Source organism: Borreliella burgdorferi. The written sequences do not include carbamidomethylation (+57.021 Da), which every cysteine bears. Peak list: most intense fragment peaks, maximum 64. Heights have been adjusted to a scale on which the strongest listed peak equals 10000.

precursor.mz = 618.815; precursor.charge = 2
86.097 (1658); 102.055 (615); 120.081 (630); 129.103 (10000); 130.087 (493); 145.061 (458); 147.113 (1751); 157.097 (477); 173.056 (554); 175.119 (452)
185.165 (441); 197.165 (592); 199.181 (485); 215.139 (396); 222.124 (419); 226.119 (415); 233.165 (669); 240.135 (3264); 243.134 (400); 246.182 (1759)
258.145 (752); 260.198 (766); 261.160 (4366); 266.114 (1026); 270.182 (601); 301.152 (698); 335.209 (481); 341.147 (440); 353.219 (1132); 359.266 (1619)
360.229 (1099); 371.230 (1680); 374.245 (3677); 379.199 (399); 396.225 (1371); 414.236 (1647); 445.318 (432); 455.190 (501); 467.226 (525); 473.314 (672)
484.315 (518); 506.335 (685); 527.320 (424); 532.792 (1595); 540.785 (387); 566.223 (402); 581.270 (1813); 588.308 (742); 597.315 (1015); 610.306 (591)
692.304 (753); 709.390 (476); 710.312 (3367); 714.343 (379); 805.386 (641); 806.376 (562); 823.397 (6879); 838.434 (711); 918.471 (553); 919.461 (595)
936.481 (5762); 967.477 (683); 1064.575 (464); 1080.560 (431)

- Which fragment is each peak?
  147.113 = y1 | 260.198 = y2 | 581.270 = y5 | 710.312 = y6 | 823.397 = y7 | 414.236 = b4 | 527.320 = b5 | 129.103 = y1-H2O | 130.087 = y1-NH3 | 692.304 = y6-H2O | 805.386 = y7-H2O | 806.376 = y7-NH3 | 226.119 = b2-H2O | 396.225 = b4-H2O | 610.306 = p-NH3^2+ | 86.097 = immonium L/I | 102.055 = immonium E

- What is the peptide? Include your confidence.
  KDIGIES(ph)GPIK
Assignment confidence: highly likely

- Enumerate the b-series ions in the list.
  b4 and b5.

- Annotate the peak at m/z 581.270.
  That peak, m/z 581.270, is y5: the last 5 residues (SGPIK), charge 1+.